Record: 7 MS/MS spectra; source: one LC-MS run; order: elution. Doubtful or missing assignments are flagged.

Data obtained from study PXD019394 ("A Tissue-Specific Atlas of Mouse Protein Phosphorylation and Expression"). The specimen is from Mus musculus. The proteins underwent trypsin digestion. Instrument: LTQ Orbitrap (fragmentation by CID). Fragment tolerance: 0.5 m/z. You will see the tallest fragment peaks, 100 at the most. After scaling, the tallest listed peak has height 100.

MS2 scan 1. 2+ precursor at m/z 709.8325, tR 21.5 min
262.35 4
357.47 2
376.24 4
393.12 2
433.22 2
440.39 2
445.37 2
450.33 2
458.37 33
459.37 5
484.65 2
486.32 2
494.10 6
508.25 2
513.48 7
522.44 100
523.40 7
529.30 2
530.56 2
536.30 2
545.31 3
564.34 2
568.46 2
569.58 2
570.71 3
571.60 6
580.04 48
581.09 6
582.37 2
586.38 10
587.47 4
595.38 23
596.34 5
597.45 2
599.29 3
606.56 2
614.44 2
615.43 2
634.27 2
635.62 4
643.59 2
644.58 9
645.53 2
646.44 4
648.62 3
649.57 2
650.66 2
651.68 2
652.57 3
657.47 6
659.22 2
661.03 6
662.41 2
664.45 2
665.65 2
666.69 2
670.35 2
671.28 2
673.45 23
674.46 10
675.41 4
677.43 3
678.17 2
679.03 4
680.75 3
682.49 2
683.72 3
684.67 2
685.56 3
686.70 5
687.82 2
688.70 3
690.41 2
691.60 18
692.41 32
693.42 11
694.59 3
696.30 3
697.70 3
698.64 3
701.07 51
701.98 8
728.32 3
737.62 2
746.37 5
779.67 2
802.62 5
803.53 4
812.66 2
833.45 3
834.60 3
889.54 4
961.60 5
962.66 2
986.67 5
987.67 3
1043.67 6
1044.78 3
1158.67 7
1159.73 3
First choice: MEN[Deamidated]GPSESKPVSR
Match confidence: confident
Next best: none found
Elemental formula: C57H95N17O23S | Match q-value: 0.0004
Marked peaks: 262.35 = y(2), 376.24 = b(3), 433.22 = b(4), 440.39 = y(4)-H2O, 458.37 = y(4), 459.37 = y(4) isotope, 522.44 = y(10) 2+, 580.04 = y(11) 2+, 586.38 = y(5), 587.47 = y(5) isotope, 599.29 = b(6)-H2O, 644.58 = y(12) 2+, 673.45 = y(6), 674.46 = y(6) isotope, 701.07 = prec-H2O 2+, 728.32 = b(7)-H2O, 746.37 = b(7), 802.62 = y(7), 833.45 = b(8), 889.54 = y(8), 961.60 = b(9), 962.66 = b(9) isotope, 986.67 = y(9), 987.67 = y(9) isotope, 1043.67 = y(10), 1044.78 = y(10) isotope, 1158.67 = y(11), 1159.73 = y(11) isotope

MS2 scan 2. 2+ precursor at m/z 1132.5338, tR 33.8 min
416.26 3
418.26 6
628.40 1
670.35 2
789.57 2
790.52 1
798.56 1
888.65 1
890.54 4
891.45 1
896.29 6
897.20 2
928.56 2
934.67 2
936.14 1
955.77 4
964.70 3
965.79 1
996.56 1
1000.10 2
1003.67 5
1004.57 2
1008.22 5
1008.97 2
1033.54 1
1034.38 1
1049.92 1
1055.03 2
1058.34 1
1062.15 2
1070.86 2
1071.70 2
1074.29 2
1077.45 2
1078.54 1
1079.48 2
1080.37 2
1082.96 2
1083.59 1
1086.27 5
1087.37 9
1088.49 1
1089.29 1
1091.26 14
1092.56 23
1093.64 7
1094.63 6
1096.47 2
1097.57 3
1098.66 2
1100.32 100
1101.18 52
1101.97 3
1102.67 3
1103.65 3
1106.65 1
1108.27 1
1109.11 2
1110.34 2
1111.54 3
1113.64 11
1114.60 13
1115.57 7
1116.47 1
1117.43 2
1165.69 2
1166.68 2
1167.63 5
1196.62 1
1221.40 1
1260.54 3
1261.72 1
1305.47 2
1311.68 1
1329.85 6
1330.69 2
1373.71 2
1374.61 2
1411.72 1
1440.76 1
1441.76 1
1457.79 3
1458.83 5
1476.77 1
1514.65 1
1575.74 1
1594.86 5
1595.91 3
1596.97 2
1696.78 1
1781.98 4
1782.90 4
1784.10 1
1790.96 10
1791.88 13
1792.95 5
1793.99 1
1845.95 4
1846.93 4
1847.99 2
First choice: M[Oxidation]TSHPVHQYYLTGAQDGSVR as its M+1 isotope
Match confidence: fairly confident
Next best: M[Oxidation]TSHPVHQYYLTGAQ[Deamidated]DGSVR, doubtful
Elemental formula: C97H147N29O32S | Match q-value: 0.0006
Marked peaks (first sequence): 418.26 = y(4), 789.57 = y(8), 790.52 = y(8) isotope, 890.54 = y(9), 891.45 = y(9) isotope, 934.67 = b(8), 964.70 = y(17) 2+, 1003.67 = y(10), 1004.57 = y(10) isotope, 1008.22 = y(18) 2+, 1097.57 = b(9), 1098.66 = b(9) isotope, 1166.68 = y(11), 1260.54 = b(10), 1261.72 = b(10) isotope, 1329.85 = y(12), 1330.69 = y(12) isotope, 1373.71 = b(11), 1374.61 = b(11) isotope, 1594.86 = y(14), 1595.91 = y(14) isotope, 1790.96 = y(16), 1791.88 = y(16) isotope, 1845.95 = b(16), 1846.93 = b(16) isotope

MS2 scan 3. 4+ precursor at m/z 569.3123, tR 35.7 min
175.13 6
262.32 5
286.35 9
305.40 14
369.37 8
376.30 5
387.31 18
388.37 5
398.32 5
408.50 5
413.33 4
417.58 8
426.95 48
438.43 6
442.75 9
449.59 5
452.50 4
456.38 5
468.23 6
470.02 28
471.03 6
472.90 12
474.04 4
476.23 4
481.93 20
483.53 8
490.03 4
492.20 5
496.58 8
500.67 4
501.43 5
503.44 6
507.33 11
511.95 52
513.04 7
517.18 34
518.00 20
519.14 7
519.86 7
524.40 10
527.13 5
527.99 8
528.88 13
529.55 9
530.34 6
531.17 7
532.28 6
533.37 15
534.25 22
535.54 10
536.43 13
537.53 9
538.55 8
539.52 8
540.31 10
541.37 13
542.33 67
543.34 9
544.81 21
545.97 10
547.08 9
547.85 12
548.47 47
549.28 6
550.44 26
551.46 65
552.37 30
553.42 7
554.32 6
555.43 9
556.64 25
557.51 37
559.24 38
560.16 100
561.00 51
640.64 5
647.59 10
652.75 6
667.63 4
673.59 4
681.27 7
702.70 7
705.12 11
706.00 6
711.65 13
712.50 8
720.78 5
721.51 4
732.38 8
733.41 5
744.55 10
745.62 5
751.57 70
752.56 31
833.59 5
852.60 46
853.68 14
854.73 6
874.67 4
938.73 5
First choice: no reliable match

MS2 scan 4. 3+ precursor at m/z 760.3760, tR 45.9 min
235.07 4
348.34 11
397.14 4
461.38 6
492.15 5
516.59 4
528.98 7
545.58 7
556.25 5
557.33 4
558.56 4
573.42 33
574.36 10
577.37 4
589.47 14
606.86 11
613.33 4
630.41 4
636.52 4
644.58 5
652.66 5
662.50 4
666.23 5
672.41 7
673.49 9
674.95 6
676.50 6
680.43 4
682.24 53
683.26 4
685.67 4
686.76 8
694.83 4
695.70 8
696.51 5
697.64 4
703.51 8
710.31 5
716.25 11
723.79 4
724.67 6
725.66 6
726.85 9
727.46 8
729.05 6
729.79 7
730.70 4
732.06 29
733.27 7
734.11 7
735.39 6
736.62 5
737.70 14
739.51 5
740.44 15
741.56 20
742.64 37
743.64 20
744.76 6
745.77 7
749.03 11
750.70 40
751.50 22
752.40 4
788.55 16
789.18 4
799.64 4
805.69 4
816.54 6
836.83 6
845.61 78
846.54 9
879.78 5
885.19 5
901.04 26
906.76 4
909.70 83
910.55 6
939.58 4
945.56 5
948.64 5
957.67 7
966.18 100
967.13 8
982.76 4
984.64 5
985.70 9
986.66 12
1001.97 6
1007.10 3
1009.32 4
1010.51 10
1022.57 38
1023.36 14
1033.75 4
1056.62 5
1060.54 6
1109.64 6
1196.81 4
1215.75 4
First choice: AYLLQNLNEEGSTEKPSQEK as its M+1 isotope
Match confidence: fairly confident
Next best: none found
Elemental formula: C97H156N26O37
Marked peaks: 235.07 = b(2), 348.34 = b(3), 461.38 = b(4), 589.47 = b(5), 606.86 = y(16) 3+, 674.95 = y(12) 2+, 682.24 = y(18) 3+, 703.51 = b(6), 732.06 = y(13) 2+, 788.55 = y(14) 2+ or a(7), 816.54 = b(7), 845.61 = y(7) or y(15) 2+, 909.70 = y(16) 2+, 966.18 = y(17) 2+, 1022.57 = y(18) 2+, 1033.75 = y(9)

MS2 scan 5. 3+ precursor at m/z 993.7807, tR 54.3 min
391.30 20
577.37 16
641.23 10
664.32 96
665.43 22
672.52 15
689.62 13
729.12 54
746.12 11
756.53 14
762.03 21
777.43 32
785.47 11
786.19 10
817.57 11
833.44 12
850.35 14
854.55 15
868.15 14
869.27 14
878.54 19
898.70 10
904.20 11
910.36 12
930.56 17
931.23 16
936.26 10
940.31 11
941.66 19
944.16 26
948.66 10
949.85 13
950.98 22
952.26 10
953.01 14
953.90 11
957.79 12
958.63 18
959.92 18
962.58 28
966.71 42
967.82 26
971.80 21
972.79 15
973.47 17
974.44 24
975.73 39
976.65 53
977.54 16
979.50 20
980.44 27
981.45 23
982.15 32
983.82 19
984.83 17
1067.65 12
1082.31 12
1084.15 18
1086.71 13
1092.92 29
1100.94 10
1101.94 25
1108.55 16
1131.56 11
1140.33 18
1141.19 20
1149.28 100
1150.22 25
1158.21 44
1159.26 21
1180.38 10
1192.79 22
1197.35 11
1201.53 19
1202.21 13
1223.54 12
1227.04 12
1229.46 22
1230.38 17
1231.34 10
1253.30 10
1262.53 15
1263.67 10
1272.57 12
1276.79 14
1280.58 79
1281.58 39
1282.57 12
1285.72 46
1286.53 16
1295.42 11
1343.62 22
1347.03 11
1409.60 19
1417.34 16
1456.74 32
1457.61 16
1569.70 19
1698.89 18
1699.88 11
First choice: SQALGNQNSENEALLEGDDDTLSSVDEK as its M+1 isotope
Match confidence: tentative
Next best: SQALGNQNSEN[Deamidated]EALLEGDDDTLSSVDEK, doubtful
Marked peaks (first sequence): 391.30 = y(3), 577.37 = y(5), 664.32 = y(6), 665.43 = y(6) isotope, 729.12 = b(14) 2+, 762.03 = y(14) 2+, 777.43 = y(7), 878.54 = y(8) or b(17) 2+, 966.71 = y(18)-H2O 2+, 975.73 = y(18) 2+, 1108.55 = y(10), 1149.28 = b(22)-H2O 2+, 1158.21 = b(22) 2+, 1201.53 = b(23) 2+, 1223.54 = y(11), 1262.53 = y(12)-H2O, 1263.67 = y(12)-H2O isotope, 1272.57 = b(12), 1280.58 = y(12), 1281.58 = y(12) isotope, 1285.72 = b(25)-H2O 2+, 1343.62 = b(13), 1409.60 = y(13), 1456.74 = b(14), 1457.61 = b(14) isotope, 1569.70 = b(15), 1698.89 = b(16), 1699.88 = b(16) isotope

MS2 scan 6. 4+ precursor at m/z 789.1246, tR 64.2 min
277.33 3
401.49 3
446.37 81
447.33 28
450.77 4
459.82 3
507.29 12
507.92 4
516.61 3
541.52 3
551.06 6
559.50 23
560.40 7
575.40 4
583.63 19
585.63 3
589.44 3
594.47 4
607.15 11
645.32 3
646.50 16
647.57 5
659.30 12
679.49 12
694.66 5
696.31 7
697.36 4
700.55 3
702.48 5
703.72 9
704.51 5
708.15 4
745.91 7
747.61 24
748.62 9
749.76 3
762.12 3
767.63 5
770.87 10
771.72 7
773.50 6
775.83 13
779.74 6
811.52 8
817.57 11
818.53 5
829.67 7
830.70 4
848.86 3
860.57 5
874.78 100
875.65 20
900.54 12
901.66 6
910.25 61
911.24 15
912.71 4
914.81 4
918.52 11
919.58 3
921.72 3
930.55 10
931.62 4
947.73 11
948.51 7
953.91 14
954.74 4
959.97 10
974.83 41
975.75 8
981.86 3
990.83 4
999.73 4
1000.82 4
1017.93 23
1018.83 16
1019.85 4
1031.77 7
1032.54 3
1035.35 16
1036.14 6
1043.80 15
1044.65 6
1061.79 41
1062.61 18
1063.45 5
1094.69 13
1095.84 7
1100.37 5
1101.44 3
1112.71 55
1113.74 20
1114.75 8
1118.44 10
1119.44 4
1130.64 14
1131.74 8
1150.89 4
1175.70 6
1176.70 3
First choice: FEVAQELTLSSEAPQEADSFM[Oxidation]GVESGHIK as its M+1 isotope
Match confidence: fairly confident
Next best: FEVAQELTLSSEAPQ[Deamidated]EADSFM[Oxidation]GVESGHIK, doubtful
Elemental formula: C136H210N34O50S | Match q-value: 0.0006
Marked peaks (first sequence): 575.40 = b(5), 583.63 = y(16) 3+, 607.15 = y(17) 3+, 874.78 = y(16) 2+, 900.54 = b(8)-H2O, 901.66 = b(8)-H2O isotope, 910.25 = y(17) 2+, 918.52 = b(8), 919.58 = b(8) isotope, 974.83 = y(18) 2+, 1017.93 = y(19) 2+, 1061.79 = y(20) 2+, 1118.44 = b(10) or y(21) 2+

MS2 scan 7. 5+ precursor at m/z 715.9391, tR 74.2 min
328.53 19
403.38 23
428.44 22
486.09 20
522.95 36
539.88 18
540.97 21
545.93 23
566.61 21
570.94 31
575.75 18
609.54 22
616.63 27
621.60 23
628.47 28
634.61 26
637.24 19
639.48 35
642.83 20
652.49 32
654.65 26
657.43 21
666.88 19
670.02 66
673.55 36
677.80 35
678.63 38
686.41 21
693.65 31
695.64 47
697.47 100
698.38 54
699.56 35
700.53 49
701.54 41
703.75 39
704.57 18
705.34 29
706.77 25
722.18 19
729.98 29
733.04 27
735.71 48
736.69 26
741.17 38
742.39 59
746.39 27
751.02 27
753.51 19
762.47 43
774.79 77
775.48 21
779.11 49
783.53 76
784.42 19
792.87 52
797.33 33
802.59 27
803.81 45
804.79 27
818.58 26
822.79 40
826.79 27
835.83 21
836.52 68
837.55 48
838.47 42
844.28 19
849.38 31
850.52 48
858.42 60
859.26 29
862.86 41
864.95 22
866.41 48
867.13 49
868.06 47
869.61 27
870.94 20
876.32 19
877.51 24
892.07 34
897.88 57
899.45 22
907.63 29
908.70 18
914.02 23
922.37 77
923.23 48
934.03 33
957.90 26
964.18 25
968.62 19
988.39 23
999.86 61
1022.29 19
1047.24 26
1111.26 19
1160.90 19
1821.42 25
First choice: IDAFQHMQHFVQ[Deamidated]TMQQQAQHAIATEDQQHK
Match confidence: tentative
Next best: IDAFQ[Deamidated]HMQHFVQTMQQQAQHAIATEDQQHK, doubtful; IDAFQHMQ[Deamidated]HFVQTMQQQAQHAIATEDQQHK, doubtful
Marked peaks (first sequence): 570.94 = y(10) 2+, 628.47 = b(10) 2+, 637.24 = y(5)-H2O, 639.48 = y(11) 2+, 677.80 = b(11) 2+, 742.39 = b(12) 2+, 792.87 = b(13) 2+, 836.52 = b(21) 3+, 867.13 = y(15) 2+, 897.88 = b(23) 3+, 922.37 = b(15) 2+, 1047.24 = y(18) 2+, 1160.90 = y(20) 2+